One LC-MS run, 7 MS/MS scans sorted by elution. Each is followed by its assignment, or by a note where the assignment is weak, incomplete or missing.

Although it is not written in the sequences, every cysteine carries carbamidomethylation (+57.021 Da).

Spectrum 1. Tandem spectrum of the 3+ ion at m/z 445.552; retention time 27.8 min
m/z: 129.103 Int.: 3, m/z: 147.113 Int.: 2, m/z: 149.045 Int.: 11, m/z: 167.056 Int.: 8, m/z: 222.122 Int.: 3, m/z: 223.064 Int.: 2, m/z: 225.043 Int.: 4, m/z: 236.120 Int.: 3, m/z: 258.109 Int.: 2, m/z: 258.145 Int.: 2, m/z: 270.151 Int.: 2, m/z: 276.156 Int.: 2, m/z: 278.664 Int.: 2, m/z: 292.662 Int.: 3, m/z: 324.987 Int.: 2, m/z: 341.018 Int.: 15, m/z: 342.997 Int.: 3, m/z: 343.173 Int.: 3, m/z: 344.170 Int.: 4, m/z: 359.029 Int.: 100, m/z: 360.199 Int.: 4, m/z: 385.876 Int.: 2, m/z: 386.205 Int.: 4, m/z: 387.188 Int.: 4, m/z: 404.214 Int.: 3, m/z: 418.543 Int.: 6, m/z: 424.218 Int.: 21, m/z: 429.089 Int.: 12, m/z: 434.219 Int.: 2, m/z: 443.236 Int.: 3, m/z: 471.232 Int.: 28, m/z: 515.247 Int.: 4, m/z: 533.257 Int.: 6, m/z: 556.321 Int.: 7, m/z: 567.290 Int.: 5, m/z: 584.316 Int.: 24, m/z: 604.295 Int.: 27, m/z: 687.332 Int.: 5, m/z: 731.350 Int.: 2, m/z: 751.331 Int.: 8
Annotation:
- 129.10: y1-H2O
- 147.11: y1
- 236.12: b4++
- 258.15: y2-H2O
- 276.16: y2
- 292.66: b5++
- 343.17: b3
- 386.21: y3-H2O
- 387.19: y3-NH3
- 404.21: y3
- 424.22: p-CH4SO+++
- 443.24: a4
- 471.23: b4
- 515.25: y4-H2O
- 533.26: y4
- 556.32: a5
- 567.29: b5-NH3
- 584.32: b5
- 604.30: y5
- 687.33: y6-CH4SO
- 731.35: b6
- 751.33: y6
Peptide candidates:
1. DRAQLM[Oxidation]AEQEK (confident, 99%)
PTMs: oxidation on M6; Calculated monoisotopic mass: 1333.6296 Da; Source protein: Guanylate-binding protein 2 (GBP2, P32456); Observed mass: 1333.634 Da

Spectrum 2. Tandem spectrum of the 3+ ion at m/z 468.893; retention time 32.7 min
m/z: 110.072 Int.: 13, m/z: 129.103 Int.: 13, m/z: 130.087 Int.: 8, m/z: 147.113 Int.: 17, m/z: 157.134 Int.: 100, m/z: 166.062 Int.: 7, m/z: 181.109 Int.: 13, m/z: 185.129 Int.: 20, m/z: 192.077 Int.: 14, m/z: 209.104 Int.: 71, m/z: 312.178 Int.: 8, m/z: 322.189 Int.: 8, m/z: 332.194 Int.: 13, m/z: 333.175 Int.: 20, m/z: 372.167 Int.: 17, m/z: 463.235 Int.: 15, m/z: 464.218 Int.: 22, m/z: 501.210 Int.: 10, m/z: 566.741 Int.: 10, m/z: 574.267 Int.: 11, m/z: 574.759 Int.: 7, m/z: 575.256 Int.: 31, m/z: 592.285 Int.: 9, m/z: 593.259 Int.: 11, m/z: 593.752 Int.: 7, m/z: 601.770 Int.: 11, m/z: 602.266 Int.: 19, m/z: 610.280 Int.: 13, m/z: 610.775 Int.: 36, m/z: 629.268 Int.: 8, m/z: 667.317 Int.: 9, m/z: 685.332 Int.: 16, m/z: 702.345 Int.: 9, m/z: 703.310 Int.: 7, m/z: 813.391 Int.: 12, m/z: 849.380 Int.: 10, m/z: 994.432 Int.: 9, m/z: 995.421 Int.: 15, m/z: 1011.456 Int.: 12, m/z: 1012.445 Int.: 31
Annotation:
- 110.07: H immonium
- 129.10: y1-H2O
- 130.09: y1-NH3
- 147.11: y1
- 157.13: a2
- 181.11: AH-CO internal
- 185.13: b2
- 209.10: AH internal
- 322.19: IAH internal
- 332.19: y3
- 372.17: AHY internal
- 463.24: y4
- 501.21: AHYE internal
- 566.74: y9-NH3++
- 575.26: y9++
- 601.77: y10-H2O++
- 602.27: y10-NH3++
- 610.78: y10++
- 667.32: y11++
- 685.33: b6
- 703.31: y6-NH3
- 813.39: b7
- 849.38: y7
- 994.43: y8-H2O
- 995.42: y8-NH3
- 1012.45: y8
Peptide candidates:
1. AIAHYEQQ[Deamidated]MGQK (possible, 60%)
2. AIAHYEQQMGQ[Deamidated]K (possible, 40%)
The fragments leave the site open.
Observed mass: 1403.657 Da

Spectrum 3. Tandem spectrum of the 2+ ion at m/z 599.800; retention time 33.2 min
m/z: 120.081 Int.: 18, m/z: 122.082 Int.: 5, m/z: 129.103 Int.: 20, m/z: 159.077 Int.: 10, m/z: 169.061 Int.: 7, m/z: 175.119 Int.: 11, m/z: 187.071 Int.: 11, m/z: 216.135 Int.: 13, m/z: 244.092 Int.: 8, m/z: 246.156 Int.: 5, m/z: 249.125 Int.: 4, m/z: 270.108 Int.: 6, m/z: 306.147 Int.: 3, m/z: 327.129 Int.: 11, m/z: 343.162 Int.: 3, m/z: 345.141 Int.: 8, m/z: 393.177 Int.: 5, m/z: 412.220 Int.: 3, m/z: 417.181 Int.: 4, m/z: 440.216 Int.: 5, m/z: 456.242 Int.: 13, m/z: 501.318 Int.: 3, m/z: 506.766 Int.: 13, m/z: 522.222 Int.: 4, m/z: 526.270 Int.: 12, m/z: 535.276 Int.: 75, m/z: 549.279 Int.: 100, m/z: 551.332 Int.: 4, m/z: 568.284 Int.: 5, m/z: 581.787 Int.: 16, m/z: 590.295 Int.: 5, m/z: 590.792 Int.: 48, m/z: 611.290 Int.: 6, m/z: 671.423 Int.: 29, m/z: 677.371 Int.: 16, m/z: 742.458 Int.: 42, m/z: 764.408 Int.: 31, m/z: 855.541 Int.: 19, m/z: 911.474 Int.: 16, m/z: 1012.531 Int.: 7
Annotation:
- 120.08: F immonium
- 159.08: a2
- 169.06: b2-H2O
- 175.12: y1
- 187.07: b2
- 216.14: SK internal
- 249.13: TF internal
- 270.11: b3-H2O
- 306.15: GTF internal
- 393.18: GTFS internal
- 417.18: b4-H2O
- 456.24: y8++
- 506.77: y9++
- 522.22: b5
- 526.27: y10-H2O++
- 535.28: y10++
- 549.28: y5
- 590.79: p-H2O++
- 677.37: y6
- 764.41: y7
- 911.47: y8
- 1012.53: y9
Peptide candidates:
1. Q[Deamidated]GTFSKPGGYR (confident, 99%)
PTMs: deamidation on Q1; Calculated monoisotopic mass: 1197.5778 Da; Source protein: Guanylate-binding protein 2 (GBP2, P32456); Observed mass: 1197.585 Da

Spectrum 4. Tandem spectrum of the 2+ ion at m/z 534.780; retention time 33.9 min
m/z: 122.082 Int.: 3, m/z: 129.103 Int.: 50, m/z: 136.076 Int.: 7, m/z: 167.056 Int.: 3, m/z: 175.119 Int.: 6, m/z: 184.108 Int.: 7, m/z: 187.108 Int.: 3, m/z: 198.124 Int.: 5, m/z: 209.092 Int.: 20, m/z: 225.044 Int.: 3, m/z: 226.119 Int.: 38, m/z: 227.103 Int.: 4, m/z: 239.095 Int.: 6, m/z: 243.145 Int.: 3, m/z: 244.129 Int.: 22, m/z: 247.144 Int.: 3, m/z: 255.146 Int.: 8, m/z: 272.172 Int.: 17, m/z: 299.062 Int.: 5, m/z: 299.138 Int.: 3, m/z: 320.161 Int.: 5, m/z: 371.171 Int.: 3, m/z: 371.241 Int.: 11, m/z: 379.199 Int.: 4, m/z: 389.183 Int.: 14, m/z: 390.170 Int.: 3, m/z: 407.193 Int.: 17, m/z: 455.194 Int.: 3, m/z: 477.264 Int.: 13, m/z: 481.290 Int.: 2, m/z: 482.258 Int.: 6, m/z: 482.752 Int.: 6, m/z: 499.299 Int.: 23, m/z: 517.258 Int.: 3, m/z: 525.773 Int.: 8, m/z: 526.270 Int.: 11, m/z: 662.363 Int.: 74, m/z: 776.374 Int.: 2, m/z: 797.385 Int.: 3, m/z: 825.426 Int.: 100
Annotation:
- 136.08: Y immonium
- 175.12: y1
- 226.12: b2-H2O
- 227.10: b2-NH3
- 244.13: b2
- 255.15: y2-NH3
- 272.17: y2
- 371.24: y3
- 379.20: a3
- 389.18: b3-H2O
- 390.17: b3-NH3
- 407.19: b3
- 455.19: YYQ internal
- 477.26: y7++
- 481.29: y4-H2O
- 499.30: y4
- 525.77: p-H2O++
- 526.27: p-NH3++
- 662.36: y5
- 797.39: b6
- 825.43: y6
Peptide candidates:
1. N[Deamidated]KYYQVPR (confident, 99%)
PTMs: deamidation on N1; Calculated monoisotopic mass: 1067.5400 Da; Source protein: Guanylate-binding protein 2 (GBP2, P32456); Observed mass: 1067.545 Da

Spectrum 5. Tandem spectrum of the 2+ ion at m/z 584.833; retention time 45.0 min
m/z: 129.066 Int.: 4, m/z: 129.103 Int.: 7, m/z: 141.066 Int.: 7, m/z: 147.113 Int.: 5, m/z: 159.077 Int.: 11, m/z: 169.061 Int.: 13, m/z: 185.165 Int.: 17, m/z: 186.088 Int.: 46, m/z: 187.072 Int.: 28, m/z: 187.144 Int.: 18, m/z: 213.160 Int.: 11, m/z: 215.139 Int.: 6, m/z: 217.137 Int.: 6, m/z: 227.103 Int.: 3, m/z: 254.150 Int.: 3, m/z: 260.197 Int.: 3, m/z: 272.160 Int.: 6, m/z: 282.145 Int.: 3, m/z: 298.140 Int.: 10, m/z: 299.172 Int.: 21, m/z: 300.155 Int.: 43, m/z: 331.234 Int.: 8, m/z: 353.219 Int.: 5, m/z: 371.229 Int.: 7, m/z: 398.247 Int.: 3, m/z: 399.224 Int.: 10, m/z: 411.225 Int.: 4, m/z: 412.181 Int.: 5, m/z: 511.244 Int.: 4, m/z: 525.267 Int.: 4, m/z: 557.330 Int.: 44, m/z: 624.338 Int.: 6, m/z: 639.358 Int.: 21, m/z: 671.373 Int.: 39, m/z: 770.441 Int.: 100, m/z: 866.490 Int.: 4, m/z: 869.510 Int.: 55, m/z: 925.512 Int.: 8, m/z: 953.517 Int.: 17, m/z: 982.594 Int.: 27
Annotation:
- 129.10: y1-H2O
- 147.11: y1
- 159.08: a2
- 169.06: b2-H2O
- 185.17: LV-CO internal
- 187.07: b2
- 213.16: LV internal
- 227.10: PE internal
- 260.20: y2
- 272.16: a3
- 282.15: b3-H2O
- 298.14: PEA internal
- 300.16: b3
- 331.23: y3
- 371.23: a4
- 399.22: b4
- 411.23: PEAL internal
- 412.18: NPEA internal
- 557.33: y5
- 671.37: y6
- 770.44: y7
- 869.51: y8
- 982.59: y9
Peptide candidates:
1. GQ[Deamidated]LVVNPEALK (confident, 98%)
PTMs: deamidation on Q2; Calculated monoisotopic mass: 1167.6499 Da; Source protein: Guanylate-binding protein 2 (GBP2, P32456); Observed mass: 1167.651 Da

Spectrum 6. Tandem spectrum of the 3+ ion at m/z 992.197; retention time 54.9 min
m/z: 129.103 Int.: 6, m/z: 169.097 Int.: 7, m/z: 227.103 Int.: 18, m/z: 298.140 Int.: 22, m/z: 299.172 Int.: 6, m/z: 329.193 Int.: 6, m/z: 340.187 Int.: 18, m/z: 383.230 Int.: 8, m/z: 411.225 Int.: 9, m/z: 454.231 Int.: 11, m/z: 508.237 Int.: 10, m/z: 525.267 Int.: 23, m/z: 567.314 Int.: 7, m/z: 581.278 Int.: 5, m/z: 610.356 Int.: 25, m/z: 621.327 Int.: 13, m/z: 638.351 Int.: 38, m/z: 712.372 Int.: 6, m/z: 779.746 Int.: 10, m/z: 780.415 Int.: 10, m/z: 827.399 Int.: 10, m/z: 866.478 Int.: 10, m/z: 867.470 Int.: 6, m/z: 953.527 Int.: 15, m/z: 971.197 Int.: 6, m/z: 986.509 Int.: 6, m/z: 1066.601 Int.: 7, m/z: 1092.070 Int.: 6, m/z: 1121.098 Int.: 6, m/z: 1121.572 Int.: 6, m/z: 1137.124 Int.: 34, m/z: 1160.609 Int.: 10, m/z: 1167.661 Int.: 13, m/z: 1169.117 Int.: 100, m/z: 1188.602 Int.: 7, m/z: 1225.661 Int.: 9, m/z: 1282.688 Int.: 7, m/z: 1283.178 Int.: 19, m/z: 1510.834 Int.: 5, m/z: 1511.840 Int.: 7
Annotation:
- 129.10: y1-H2O
- 169.10: b2
- 227.10: PE internal
- 298.14: b3
- 299.17: GQL internal
- 340.19: PEI internal
- 383.23: a4
- 411.23: b4
- 454.23: PEIN internal
- 508.24: b5-NH3
- 525.27: b5
- 567.31: PEINL internal
- 610.36: a6
- 621.33: b6-NH3
- 638.35: b6
- 986.51: p-NH3+++
- 1092.07: y20++
- 1137.12: y22-CH4SO++
- 1160.61: y22-NH3++
- 1167.66: y11
- 1169.12: y22++
- 1225.66: y23++
- 1282.69: y24++
- 1510.83: y14
- 1511.84: y14 13C
Peptide candidates:
1. APEINLPGPM[Oxidation]SLIDNTKGQLVVNPEALK (probable, 90%)
PTMs: oxidation on M10; Calculated monoisotopic mass: 2973.5845 Da; Source protein: Guanylate-binding protein 2 (GBP2, P32456); Observed mass: 2973.569 Da

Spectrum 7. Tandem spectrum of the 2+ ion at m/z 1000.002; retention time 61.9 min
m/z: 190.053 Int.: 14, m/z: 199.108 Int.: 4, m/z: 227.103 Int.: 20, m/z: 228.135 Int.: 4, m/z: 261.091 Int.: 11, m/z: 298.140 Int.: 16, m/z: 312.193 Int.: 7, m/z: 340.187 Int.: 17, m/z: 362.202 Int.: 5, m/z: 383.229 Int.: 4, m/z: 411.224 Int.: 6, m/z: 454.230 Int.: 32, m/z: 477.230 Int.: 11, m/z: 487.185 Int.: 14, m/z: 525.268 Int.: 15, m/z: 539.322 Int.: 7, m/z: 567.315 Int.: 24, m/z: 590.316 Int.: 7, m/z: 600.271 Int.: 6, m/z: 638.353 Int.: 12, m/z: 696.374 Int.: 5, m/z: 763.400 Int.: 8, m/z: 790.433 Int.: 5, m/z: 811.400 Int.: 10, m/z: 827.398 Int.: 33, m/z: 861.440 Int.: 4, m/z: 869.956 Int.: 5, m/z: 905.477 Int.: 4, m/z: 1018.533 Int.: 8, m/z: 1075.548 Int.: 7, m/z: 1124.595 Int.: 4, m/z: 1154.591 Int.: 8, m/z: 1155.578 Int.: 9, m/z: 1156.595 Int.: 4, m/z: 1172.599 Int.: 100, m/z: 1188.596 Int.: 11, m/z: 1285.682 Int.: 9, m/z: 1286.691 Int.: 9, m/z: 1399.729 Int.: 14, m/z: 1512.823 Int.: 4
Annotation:
- 190.05: b1
- 199.11: PE-CO internal
- 227.10: PE internal
- 228.14: IN internal
- 261.09: b2
- 298.14: APE internal
- 340.19: PEI internal
- 362.20: y3
- 411.22: APEI internal
- 454.23: PEIN internal
- 477.23: y4
- 487.19: b4
- 567.32: PEINL internal
- 590.32: y5
- 600.27: b5
- 763.40: b7-CH4SO
- 790.43: y7
- 827.40: b7
- 861.44: y16-NH3++
- 869.96: y16++
- 905.48: y17++
- 1018.53: y9
- 1075.55: y10
- 1154.59: y11-H2O
- 1155.58: y11-NH3
- 1172.60: y11
- 1285.68: y12
- 1286.69: y12 13C
- 1399.73: y13
- 1512.82: y14
Peptide candidates:
1. [Acetyl]-M[Oxidation]APEINLPGPMSLIDNTK (confident, 99%)
PTMs: acetylation on the N-terminus and oxidation on M1; Calculated monoisotopic mass: 1997.9802 Da; Source protein: Guanylate-binding protein 2 (GBP2, P32456); Observed mass: 1997.989 Da

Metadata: Derived from Homo sapiens. The digest was prepared with trypsin. MS2 fragmentation method: HCD.